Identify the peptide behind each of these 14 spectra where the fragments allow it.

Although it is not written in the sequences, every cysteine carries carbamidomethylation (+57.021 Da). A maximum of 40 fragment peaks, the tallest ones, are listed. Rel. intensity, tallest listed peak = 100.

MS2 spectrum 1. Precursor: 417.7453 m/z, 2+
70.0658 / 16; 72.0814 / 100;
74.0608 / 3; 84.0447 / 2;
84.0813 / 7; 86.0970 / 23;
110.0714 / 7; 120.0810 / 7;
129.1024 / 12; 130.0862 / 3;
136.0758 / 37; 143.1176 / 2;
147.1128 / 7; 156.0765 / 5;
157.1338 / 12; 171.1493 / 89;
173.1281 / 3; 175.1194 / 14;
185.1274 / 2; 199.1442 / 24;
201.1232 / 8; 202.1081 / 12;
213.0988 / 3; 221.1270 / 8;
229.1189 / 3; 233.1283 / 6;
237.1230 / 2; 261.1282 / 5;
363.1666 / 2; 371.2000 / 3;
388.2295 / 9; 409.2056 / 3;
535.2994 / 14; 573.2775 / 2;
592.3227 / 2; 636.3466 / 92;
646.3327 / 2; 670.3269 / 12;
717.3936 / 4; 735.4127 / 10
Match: VVTFNVR (prob. 99%)
Modified residues: none
Matched intensity: 65%
Organism: Verticillium dahliae
Order not fixed by the main ion series: N5-V6
Peak assignments:
72.0814  immonium V
74.0608  immonium T
120.0810  immonium F
171.1493  a2
173.1281  int. VT-CO
175.1194  y1
199.1442  b2
201.1232  int. VT
363.1666  int. TFN
371.2000  y3-NH3
388.2295  y3
535.2994  y4
636.3466  y5
735.4127  y6

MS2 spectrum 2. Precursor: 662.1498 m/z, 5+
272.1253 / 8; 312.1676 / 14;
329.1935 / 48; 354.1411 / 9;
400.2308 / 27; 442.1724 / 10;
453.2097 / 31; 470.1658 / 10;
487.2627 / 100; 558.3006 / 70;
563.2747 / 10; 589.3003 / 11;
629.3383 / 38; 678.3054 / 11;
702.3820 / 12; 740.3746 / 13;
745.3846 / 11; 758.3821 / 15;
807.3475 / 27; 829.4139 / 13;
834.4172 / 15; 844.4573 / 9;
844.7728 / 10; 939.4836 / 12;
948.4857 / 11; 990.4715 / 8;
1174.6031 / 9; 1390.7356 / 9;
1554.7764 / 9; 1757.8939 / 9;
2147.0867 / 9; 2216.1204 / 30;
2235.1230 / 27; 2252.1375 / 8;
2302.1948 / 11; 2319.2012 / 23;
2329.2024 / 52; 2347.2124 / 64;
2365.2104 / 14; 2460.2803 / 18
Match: QGANVVVNHLGLEKDQPHLDSLIAEAASAPGR (prob. 90%)
Modified residues: none
Matched intensity: 65%
Organism: Verticillium dahliae
Order not fixed by the main ion series: Q1-S21, P30-R32
Peak assignments:
272.1253  int. AEA
312.1676  y3-NH3
329.1935  y3
354.1411  b4-NH3
400.2308  y4
453.2097  b5-NH3
487.2627  y5
558.3006  y6
629.3383  y7
740.3746  y8-H2O
745.3846  y15-H2O^2+
758.3821  y8
829.4139  y9
1174.6031  b22-NH3^2+
2147.0867  b20-H2O
2235.1230  b21-NH3
2252.1375  b21
2347.2124  b22-H2O
2365.2104  b22
2460.2803  b23-H2O

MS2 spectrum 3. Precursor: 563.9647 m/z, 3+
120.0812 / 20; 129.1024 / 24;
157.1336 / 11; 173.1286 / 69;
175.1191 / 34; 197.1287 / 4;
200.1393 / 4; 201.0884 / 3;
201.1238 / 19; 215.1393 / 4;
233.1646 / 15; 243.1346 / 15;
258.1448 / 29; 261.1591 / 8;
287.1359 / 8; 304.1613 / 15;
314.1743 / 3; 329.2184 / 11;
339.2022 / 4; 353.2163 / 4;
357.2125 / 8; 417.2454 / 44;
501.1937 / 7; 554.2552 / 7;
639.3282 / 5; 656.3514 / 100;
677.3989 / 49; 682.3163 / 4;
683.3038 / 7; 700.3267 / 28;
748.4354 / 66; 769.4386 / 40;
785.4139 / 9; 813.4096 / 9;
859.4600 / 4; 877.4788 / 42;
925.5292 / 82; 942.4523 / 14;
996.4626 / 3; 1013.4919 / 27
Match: AKNEQELEAIFLER (prob. 98%)
Modified residues: none
Matched intensity: 53%
Order not fixed by the main ion series: A1-K2, N3-E6, I10-F11
Peak assignments:
120.0812  immonium F
175.1191  y1
200.1393  b2
201.0884  int. EA
215.1393  int. EL-CO
233.1646  int. IF-CO
243.1346  int. EL
261.1591  int. IF
287.1359  y2-NH3
304.1613  y2
339.2022  y5^2+
417.2454  y3
501.1937  int. NEQE
554.2552  b5-NH3
677.3989  y5
682.3163  b6-H2O
683.3038  b6-NH3
700.3267  b6
748.4354  y6
785.4139  a7
813.4096  b7
859.4600  y7-H2O
877.4788  y7
942.4523  b8
996.4626  b9-NH3
1013.4919  b9

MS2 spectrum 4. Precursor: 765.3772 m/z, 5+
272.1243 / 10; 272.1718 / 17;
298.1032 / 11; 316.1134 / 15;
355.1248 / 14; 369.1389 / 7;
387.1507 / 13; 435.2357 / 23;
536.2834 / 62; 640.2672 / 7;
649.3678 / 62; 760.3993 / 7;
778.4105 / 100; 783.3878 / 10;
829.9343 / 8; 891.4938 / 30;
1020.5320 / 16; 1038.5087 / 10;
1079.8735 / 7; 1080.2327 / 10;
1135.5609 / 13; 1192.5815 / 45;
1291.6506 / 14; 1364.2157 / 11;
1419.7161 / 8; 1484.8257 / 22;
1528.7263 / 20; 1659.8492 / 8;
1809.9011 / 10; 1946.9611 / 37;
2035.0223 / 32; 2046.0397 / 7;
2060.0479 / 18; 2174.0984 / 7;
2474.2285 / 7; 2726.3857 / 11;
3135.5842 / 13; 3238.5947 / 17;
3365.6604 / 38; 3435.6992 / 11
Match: AAEDAGATSADHPGVVSNILHDKFQVGDEIEITYPR (prob. 99%)
Modified residues: none
Matched intensity: 72%
Organism: Verticillium dahliae
Order not fixed by the main ion series: A1-E3, G6-A7, T8-I19, D22-F24, P35-R36
Peak assignments:
272.1243  b3
272.1718  y2
298.1032  int. AED-H2O
316.1134  int. AED
369.1389  b4-H2O
387.1507  b4
435.2357  y3
536.2834  y4
649.3678  y5
760.3993  y6-H2O
778.4105  y6
891.4938  y7
1020.5320  y8
1079.8735  y29^3+
1135.5609  y9
1192.5815  y10
1291.6506  y11
1419.7161  y12
1809.9011  y15
1946.9611  y16
2060.0479  y17
3365.6604  y31

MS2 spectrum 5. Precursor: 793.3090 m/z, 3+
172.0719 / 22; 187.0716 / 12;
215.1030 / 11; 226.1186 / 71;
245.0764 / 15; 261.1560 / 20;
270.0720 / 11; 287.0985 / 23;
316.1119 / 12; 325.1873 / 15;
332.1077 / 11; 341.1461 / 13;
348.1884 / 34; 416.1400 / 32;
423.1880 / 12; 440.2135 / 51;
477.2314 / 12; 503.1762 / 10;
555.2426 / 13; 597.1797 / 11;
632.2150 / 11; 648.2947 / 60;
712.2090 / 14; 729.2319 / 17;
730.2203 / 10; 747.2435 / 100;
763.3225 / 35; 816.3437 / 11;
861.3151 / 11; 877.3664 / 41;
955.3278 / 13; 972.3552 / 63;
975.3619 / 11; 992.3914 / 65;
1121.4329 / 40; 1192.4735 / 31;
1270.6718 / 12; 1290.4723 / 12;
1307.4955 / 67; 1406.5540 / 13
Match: NGDESEDPQVDAEDNDGNESNK (prob. 99%)
Modified residues: none
Matched intensity: 92%
Order not fixed by the main ion series: N1-G2, P8-Q9, G17-N18, N21-K22
Peak assignments:
172.0719  b2
187.0716  int. DA
215.1030  int. VD
226.1186  int. PQ
245.0764  int. DE
261.1560  y2
270.0720  b3-NH3
287.0985  b3
316.1119  int. DAE
325.1873  int. PQV
332.1077  int. DES
341.1461  int. DPQ
348.1884  y3
416.1400  b4
440.2135  int. DPQV
477.2314  y4
503.1762  b5
632.2150  b6
648.2947  y6
729.2319  b7-H2O
730.2203  b7-NH3
747.2435  b7
763.3225  y7
816.3437  y15^2+
877.3664  y8
955.3278  b9-NH3
972.3552  b9
975.3619  y9-NH3
992.3914  y9
1121.4329  y10
1192.4735  y11
1290.4723  y12-NH3
1307.4955  y12

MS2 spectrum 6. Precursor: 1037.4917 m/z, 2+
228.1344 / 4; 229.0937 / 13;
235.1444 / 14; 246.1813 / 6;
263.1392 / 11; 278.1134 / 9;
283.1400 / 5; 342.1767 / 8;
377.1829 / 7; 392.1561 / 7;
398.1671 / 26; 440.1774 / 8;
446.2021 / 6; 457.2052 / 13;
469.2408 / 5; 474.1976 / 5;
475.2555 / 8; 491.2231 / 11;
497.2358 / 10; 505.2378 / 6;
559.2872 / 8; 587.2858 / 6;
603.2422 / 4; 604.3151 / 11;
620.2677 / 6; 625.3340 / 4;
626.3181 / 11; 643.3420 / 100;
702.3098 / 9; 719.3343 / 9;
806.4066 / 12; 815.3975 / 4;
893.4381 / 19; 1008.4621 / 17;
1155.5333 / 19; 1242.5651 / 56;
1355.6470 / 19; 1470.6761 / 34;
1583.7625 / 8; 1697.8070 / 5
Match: VYNNLDISFDSYPANDVK (prob. 99%)
Modified residues: none
Matched intensity: 94%
Organism: Verticillium dahliae
Order not fixed by the main ion series: V1-Y2, P13-A14, N15-D16, V17-K18
Peak assignments:
228.1344  int. NL
229.0937  int. NN
235.1444  a2
246.1813  y2
263.1392  b2
278.1134  int. YN
283.1400  int. PAN
342.1767  int. NNL
377.1829  b3
392.1561  int. YNN
398.1671  int. PAND
446.2021  int. YPAN
457.2052  int. NNLD
474.1976  b4-NH3
475.2555  y4
491.2231  b4
497.2358  int. PANDV
505.2378  int. YNNL
587.2858  b5-NH3
604.3151  b5
625.3340  y6-H2O
626.3181  y6-NH3
643.3420  y6
702.3098  b6-NH3
719.3343  b6
806.4066  y7
815.3975  b7-NH3
893.4381  y8
1008.4621  y9
1155.5333  y10
1242.5651  y11
1355.6470  y12
1470.6761  y13
1583.7625  y14
1697.8070  y15

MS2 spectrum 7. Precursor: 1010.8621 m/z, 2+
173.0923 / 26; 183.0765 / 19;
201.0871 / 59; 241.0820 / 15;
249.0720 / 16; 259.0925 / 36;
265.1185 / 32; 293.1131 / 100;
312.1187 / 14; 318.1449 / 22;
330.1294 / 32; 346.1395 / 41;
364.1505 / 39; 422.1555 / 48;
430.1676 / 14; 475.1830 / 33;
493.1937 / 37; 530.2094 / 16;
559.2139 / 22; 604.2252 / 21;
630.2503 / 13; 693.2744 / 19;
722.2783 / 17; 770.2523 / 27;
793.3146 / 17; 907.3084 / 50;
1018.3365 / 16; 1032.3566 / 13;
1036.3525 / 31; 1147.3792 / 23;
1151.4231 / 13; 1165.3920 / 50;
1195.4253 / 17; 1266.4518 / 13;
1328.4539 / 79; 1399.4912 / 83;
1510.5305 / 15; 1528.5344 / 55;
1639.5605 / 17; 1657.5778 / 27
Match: EAYEEAYEEHYGGDEDD (prob. 99%)
Modified residues: none
Matched intensity: 87%
Order not fixed by the main ion series: E1-A2, Y11-E15
Peak assignments:
173.0923  a2
183.0765  b2-H2O
201.0871  b2
241.0820  int. EE-H2O
249.0720  y2
259.0925  int. EE
265.1185  int. YE-CO
293.1131  int. YE
312.1187  int. EEA-H2O
330.1294  int. EEA
346.1395  b3-H2O
364.1505  b3
422.1555  int. YEE
475.1830  b4-H2O
493.1937  b4
559.2139  int. YEEH
604.2252  b5-H2O
693.2744  b6
770.2523  y7
907.3084  y8
1018.3365  y9-H2O
1036.3525  y9
1147.3792  y10-H2O
1165.3920  y10
1328.4539  y11
1399.4912  y12
1510.5305  y13-H2O
1528.5344  y13
1639.5605  y14-H2O
1657.5778  y14

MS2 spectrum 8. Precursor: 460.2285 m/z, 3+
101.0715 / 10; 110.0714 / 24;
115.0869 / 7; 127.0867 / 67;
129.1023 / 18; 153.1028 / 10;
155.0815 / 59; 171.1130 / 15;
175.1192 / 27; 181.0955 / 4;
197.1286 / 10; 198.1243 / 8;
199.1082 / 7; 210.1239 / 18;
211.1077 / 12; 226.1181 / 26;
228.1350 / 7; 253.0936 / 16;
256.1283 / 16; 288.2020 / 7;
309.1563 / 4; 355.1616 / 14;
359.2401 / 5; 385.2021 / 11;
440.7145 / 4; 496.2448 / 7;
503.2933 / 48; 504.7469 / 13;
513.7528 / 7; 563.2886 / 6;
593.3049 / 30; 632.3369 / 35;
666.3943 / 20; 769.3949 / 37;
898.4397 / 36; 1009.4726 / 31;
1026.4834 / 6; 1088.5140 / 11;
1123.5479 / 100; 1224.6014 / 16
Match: GPTPQEHEGSALR (prob. 99%)
Modified residues: none
Matched intensity: 78%
Organism: Verticillium dahliae
Order not fixed by the main ion series: G1-P2, G9-S10
Peak assignments:
101.0715  immonium Q
110.0714  immonium H
127.0867  a2
155.0815  b2
171.1130  int. PT-CO
175.1192  y1
181.0955  int. PT-H2O
198.1243  int. PQ-CO
199.1082  int. PT
226.1181  int. PQ
228.1350  a3
256.1283  b3
288.2020  y2
355.1616  int. PQE
359.2401  y3
385.2021  y7^2+
440.7145  y8-H2O^2+
503.2933  y5
504.7469  y9-H2O^2+
513.7528  y9^2+
632.3369  y6
769.3949  y7
898.4397  y8
1009.4726  y9-NH3
1123.5479  y10
1224.6014  y11

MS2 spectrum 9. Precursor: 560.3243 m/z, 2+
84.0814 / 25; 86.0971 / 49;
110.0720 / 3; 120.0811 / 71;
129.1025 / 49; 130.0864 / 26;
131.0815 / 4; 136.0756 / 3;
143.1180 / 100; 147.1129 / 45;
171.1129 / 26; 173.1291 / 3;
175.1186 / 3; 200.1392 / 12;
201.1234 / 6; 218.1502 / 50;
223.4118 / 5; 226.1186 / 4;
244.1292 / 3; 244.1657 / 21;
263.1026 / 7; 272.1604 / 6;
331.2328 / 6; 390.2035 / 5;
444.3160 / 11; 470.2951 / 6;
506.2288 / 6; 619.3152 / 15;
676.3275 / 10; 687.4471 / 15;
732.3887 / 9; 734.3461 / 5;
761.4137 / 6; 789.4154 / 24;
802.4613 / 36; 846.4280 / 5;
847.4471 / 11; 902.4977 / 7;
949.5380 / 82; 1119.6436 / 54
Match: GLFDKDLIAK (prob. 99%)
Modified residues: none
Matched intensity: 86%
Organism: Verticillium dahliae
Order not fixed by the main ion series: G1-L2, K5-D6
Peak assignments:
84.0814  immonium K-NH3
86.0971  immonium L/I
120.0811  immonium F
129.1025  y1-H2O
130.0864  y1-NH3
143.1180  a2
147.1129  y1
171.1129  b2
200.1392  y2-H2O
201.1234  y2-NH3
218.1502  y2
244.1292  int. DK
263.1026  int. FD
331.2328  y3
444.3160  y4
470.2951  int. KDLI
676.3275  b6
687.4471  y6
789.4154  b7
802.4613  y7
902.4977  b8
949.5380  y8
1119.6436  precursor

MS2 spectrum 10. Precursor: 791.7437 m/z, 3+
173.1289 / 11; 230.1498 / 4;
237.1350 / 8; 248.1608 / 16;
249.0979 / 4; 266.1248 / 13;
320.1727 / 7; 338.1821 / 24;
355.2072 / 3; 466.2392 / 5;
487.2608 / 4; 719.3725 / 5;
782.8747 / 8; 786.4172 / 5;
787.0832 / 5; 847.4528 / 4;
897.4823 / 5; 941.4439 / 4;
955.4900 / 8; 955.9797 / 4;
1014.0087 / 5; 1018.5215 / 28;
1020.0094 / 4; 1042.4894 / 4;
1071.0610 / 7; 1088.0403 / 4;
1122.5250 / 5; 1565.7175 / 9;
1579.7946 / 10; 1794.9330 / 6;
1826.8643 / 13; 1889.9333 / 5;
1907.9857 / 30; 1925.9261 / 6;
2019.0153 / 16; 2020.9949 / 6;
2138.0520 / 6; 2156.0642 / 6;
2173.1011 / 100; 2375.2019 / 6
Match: TVHQNTISTIRPYEASGGNVTK (prob. 90%)
Modified residues: none
Matched intensity: 70%
Organism: Verticillium dahliae
Order not fixed by the main ion series: T1-V2, T6-I7, S8-R11, P12-N19, T21-K22
Peak assignments:
173.1289  a2
230.1498  y2-H2O
237.1350  int. VH
248.1608  y2
266.1248  int. HQ
320.1727  b3-H2O
338.1821  b3
466.2392  b4
847.4528  b15-H2O^2+
897.4823  y17^2+
1014.0087  b19^2+
1018.5215  y19^2+
1122.5250  y11
1579.7946  y15
1907.9857  y18
2019.0153  y19-NH3
2156.0642  y20-NH3
2173.1011  y20

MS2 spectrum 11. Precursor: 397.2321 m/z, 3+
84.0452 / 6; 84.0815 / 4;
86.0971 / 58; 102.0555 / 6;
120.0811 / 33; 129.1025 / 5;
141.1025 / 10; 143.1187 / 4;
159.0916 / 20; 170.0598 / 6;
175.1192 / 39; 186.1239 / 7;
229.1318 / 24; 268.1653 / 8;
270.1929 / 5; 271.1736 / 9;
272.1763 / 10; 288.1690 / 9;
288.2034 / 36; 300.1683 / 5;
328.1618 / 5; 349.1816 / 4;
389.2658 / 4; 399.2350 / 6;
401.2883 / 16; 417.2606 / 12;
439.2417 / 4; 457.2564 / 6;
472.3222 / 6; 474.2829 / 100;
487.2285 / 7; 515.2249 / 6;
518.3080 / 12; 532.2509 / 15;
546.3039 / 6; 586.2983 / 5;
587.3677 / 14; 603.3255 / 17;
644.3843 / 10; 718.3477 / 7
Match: AVRFELLWR (prob. 65%); AVRFELWLR (prob. 10%)
Two adjacent residues could be the other way round.
Peak assignments, assuming the first:
84.0452  immonium E-H2O
86.0971  immonium L/I
102.0555  immonium E
120.0811  immonium F
143.1187  a2
159.0916  immonium W
175.1192  y1
229.1318  b4-NH3^2+
272.1763  int. LW-CO
300.1683  int. LW
457.2564  b4-NH3
474.2829  b4
546.3039  int. RFEL
586.2983  b5-NH3
587.3677  y4
603.3255  b5

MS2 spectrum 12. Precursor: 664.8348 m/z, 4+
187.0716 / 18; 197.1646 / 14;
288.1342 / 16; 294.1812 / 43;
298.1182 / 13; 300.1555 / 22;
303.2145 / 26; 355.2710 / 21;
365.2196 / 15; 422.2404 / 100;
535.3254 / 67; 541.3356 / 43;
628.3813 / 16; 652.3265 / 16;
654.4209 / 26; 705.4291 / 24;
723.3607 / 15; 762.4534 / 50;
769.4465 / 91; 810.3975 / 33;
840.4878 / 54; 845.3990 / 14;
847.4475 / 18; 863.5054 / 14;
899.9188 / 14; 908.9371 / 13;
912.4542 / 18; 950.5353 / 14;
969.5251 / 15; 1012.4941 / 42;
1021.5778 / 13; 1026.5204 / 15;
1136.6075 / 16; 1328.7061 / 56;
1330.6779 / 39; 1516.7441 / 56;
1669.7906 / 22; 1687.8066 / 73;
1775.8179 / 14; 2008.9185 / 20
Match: KILGELDAEGNGEGHDASTGGLIGAFK (prob. 99%)
Modified residues: none
Matched intensity: 75%
Order not fixed by the main ion series: K1-L3, G4-E5, G10-N11, G12-E13, G14-H15, F26-K27
Peak assignments:
187.0716  int. GE
294.1812  y2
300.1555  int. LGE
355.2710  b3
365.2196  y3
422.2404  y4
535.3254  y5
541.3356  b5
654.4209  b6
705.4291  y7
762.4534  y8
769.4465  b7
840.4878  b8
845.3990  b17-NH3^2+
863.5054  y9
899.9188  y19-H2O^2+
908.9371  y19^2+
950.5353  y10
969.5251  b9
1021.5778  y11
1136.6075  y12
1330.6779  y14
1516.7441  y16
1669.7906  y18-H2O
1687.8066  y18
1775.8179  b18-H2O
2008.9185  b21

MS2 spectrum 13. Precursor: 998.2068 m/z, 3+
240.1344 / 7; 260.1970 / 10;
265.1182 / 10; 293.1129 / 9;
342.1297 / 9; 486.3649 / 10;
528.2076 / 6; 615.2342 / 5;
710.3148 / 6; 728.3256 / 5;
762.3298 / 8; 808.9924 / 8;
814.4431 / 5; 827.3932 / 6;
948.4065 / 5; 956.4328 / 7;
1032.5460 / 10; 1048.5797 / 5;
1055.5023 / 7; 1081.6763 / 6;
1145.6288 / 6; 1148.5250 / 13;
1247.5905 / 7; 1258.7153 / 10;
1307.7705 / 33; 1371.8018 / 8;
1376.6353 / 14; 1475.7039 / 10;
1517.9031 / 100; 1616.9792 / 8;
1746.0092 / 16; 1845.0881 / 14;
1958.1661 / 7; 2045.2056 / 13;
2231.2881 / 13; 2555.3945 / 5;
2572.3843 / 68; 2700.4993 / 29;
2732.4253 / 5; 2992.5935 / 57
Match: YEKPEDWSIVEVPLPELRPNDILIK (prob. 99%)
Modified residues: none
Matched intensity: 85%
Organism: Verticillium dahliae
Order not fixed by the main ion series: Y1-E2, P4-D6, P13-L14, P15-E16, L17-D21, I24-K25
Peak assignments:
260.1970  y2
265.1182  a2
293.1129  b2
342.1297  int. PED
486.3649  y4
528.2076  int. PEDW
728.3256  int. PEDWSI
762.3298  b6
808.9924  y14^2+
948.4065  b7
1081.6763  y9
1148.5250  b9
1247.5905  b10
1307.7705  y11
1376.6353  b11
1475.7039  b12
1517.9031  y13
1616.9792  y14
1746.0092  y15
1845.0881  y16
1958.1661  y17
2045.2056  y18
2231.2881  y19
2555.3945  y22-NH3
2572.3843  y22
2700.4993  y23
2992.5935  precursor

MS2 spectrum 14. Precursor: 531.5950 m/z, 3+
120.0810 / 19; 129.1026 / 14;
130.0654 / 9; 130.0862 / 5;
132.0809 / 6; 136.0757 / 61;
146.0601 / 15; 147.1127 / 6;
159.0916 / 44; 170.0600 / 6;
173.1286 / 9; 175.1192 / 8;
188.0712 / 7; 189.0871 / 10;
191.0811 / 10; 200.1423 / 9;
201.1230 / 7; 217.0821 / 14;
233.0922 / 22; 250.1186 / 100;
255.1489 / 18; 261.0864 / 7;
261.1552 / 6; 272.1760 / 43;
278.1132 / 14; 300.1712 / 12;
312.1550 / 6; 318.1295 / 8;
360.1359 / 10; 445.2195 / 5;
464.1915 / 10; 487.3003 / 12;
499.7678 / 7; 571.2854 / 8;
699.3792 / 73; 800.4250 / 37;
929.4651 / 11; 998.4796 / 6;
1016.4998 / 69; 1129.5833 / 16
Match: NYWLSETPDRPSK (prob. 99%)
Modified residues: none
Matched intensity: 77%
Organism: Verticillium dahliae
Order not fixed by the main ion series: N1-Y2, P8-D9, R10-S12
Peak assignments:
129.1026  y1-H2O
130.0862  y1-NH3
136.0757  immonium Y
147.1127  y1
159.0916  immonium W
173.1286  int. LS-CO
189.0871  int. SE-CO
201.1230  int. LS
217.0821  int. SE
250.1186  a2
261.0864  b2-NH3
272.1760  int. WL-CO
278.1132  b2
300.1712  int. WL
318.1295  int. SET
464.1915  b3
487.3003  y4
699.3792  y6
800.4250  y7
929.4651  y8
998.4796  y9-H2O
1016.4998  y9
1129.5833  y10

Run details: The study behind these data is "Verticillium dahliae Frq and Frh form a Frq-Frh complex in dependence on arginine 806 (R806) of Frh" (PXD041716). Organism(s): Verticillium dahliae JR2. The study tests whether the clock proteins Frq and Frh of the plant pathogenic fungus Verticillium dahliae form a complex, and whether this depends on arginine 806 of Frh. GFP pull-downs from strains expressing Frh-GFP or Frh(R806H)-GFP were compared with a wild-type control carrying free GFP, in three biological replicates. Mycelia grown 2 days in simulated xylem medium in light; GFP-trap pull-down; chloroform-methanol extraction; trypsin digestion with RapiGest; StageTip cleanup; LC-MS/MS on Q Exactive HF (HCD); MaxQuant/Perseus label-free analysis. enzyme=trypsin. Instrument = Q Exactive HF. Note that fragments of known charge are reported as if singly charged.